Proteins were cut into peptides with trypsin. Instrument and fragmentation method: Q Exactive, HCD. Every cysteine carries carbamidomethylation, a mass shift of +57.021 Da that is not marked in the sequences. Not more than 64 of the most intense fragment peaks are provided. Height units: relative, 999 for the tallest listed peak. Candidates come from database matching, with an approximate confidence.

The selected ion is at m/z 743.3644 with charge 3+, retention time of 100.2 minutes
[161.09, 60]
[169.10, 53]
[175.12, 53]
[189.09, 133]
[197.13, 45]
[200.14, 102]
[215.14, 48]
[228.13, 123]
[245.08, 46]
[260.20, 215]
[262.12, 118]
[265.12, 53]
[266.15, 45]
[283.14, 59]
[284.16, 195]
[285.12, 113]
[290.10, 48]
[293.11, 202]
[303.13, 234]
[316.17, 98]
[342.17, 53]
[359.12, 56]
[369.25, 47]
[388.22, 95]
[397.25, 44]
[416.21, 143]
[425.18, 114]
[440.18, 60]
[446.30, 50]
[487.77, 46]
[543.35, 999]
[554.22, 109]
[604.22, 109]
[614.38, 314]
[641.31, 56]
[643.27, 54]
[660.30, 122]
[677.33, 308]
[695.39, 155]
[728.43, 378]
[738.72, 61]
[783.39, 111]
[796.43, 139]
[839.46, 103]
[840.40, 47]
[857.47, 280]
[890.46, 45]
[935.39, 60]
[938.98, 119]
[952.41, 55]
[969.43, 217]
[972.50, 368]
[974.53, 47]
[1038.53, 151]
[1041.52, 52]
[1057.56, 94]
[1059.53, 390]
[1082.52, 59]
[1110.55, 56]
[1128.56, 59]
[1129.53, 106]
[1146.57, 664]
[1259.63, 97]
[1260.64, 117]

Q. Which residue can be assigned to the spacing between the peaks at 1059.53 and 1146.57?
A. A residue mass of 87.03, that of serine (S), matches the observed gap of 87.04.

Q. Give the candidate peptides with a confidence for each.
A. STNINFYEISSDENAPSVIK
Certainty: high, 99%

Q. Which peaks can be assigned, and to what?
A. 161.09 is a2 | 169.10 is int AP | 189.09 is b2 | 200.14 is int NI-CO | 215.14 is y4-NH3++ | 228.13 is int NI | 245.08 is int DE | 260.20 is y2 | 262.12 is int NF | 265.12 is int YE-CO | 266.15 is int PSV-H2O | 284.16 is int PSV | 285.12 is b3-H2O | 290.10 is int SSD | 293.11 is int YE | 303.13 is b3 | 342.17 is int NIN | 359.12 is int DEN | 388.22 is a4 | 397.25 is int PSVI | 416.21 is b4 | 425.18 is int NFY | 440.18 is int FYE | 446.30 is y4 | 543.35 is y5 | 554.22 is int NFYE | 614.38 is y6 | 660.30 is b6-NH3 | 677.33 is b6 | 728.43 is y7 | 839.46 is y8-H2O | 857.47 is y8 | 952.41 is b8-NH3 | 969.43 is b8 | 972.50 is y9 | 1041.52 is y10-H2O | 1059.53 is y10 | 1082.52 is b9 | 1129.53 is y11-NH3 | 1146.57 is y11

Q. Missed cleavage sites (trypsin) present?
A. None present.

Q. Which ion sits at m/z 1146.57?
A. At m/z 1146.57 the ion is y11, which denotes the last 11 residues (SSDENAPSVIK), charge 1+.